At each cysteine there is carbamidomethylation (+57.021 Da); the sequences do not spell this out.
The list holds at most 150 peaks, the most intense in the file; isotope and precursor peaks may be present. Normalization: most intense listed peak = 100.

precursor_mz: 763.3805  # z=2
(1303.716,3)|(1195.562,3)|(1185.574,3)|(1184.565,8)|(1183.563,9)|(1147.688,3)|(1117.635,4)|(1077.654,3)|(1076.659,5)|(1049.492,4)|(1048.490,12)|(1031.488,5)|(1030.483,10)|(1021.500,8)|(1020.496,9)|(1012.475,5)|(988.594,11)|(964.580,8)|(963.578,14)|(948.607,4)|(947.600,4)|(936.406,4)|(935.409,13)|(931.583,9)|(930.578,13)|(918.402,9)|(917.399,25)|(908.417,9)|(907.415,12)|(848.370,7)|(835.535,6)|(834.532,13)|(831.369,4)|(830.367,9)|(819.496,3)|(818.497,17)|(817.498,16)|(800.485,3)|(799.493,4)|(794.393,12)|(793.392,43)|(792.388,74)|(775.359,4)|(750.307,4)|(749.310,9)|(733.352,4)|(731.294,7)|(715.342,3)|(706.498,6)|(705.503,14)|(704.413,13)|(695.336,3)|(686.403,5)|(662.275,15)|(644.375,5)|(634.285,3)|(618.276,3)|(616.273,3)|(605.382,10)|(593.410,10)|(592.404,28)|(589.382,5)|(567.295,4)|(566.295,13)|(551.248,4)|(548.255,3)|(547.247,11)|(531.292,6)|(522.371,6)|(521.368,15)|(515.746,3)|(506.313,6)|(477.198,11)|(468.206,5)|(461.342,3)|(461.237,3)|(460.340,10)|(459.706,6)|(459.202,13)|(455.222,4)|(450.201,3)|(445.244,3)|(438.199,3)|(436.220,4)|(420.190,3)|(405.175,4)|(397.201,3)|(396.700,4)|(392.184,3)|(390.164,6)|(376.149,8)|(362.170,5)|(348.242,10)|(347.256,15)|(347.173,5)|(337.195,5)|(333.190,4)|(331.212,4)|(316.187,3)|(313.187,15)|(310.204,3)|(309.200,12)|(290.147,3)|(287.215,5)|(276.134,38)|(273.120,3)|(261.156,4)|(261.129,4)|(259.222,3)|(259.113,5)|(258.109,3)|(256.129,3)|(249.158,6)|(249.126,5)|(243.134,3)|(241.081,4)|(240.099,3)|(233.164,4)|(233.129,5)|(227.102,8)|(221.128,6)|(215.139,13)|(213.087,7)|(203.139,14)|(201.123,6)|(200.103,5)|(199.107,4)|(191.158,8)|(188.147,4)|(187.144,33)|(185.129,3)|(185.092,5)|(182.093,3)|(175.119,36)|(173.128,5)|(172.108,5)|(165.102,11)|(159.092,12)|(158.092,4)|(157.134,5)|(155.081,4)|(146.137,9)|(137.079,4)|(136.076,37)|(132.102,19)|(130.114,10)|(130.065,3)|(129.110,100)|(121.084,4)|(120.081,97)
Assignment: DPYTGQSVSLFQAL
Chance of being right: 0.99
Mass error: +0.3 ppm | Backbone bonds with an ion: 11 of 13 | Precursor neutral mass: 1524.746 Da | Specificity: one end was not made by the enzyme
Identified fragments:
- y1+, 132.10
- y2+, 203.14
- b2+, 213.09
- b3+, 376.15
- b4+, 477.20
- b6+, 662.28
- b7+, 749.31
- b8+, 848.37
- b9+, 935.41
- b10+, 1048.49
- b11+, 1195.56
- y2-H2O+, 185.13
- y3-H2O+, 313.19
- y4-NH3+, 461.24
- b7-H2O+, 731.29
- b8-H2O+, 830.37
- b9-H2O+, 917.40
- b10-H2O+, 1030.48
- a2+, 185.09
- a6+, 634.29
- a9+, 907.42
- a10+, 1020.50
- internal GQS, 273.12
- internal FQA, 347.17
- internal PYT, 362.17
- internal YTGQ, 450.20
- internal PYTGQ, 547.25
- imm F, 120.08
- imm Y, 136.08
- imm F 13C, 121.08
- imm Y 13C, 137.08
- internal PYTGQ 13C, 548.26
- b7+ 13C, 750.31
- b8-H2O+ 13C, 831.37
- a9+ 13C, 908.42
- b9-H2O+ 13C, 918.40
- b9+ 13C, 936.41
- a10+ 13C, 1021.50
- b10-H2O+ 13C, 1031.49
- b10+ 13C, 1049.49

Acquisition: Sampled organism(s): Homo sapiens. Sample conditions: material: brain tissue, entorhinal cortex; clinical group: Alzheimer's disease (Braak stage III-IV); extract: NAS-d3 chemical acetylation, unenriched peptides (global proteome and acetylome). Protein cleavage by trypsin. The spectra come from Q Exactive HF, and fragmentation was by HCD.